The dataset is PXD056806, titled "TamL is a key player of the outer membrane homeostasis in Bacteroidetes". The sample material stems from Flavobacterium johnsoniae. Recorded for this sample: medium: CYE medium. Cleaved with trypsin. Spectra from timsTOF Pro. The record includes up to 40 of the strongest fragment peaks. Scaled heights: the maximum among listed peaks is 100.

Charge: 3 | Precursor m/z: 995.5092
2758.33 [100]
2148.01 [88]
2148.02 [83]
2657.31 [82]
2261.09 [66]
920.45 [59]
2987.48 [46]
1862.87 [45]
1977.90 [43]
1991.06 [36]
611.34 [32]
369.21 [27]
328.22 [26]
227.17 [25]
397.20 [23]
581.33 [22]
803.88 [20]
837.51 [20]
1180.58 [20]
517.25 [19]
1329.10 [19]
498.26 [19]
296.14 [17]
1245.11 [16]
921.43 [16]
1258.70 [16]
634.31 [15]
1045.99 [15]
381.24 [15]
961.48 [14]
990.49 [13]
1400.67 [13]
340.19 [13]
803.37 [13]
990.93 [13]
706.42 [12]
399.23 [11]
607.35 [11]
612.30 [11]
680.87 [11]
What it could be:
* LITPAEVIGIN(deam)GAEHVESLDIEENGAHR (60%)
* LITPAEVIGINGAEHVESLDIEEN(deam)GAHR (20%)
Too few site-determining ions to place the modification firmly.
Measured neutral mass: 2983.506 Da
Fragment matches, taking the likeliest candidate: b3 at 328.22 | internal EVIG at 399.23 | b6-H2O at 607.35 | y11-NH3²⁺ at 612.30 | b7-H2O at 706.42 | b8 at 837.51 | y19²⁺ at 1045.99 | y22²⁺ at 1180.58 | y23²⁺ at 1245.11 | y17 at 1862.87 | y18 at 1977.90 | y20 at 2148.01 | y21 at 2261.09 | y25 at 2657.31 | y26 at 2758.33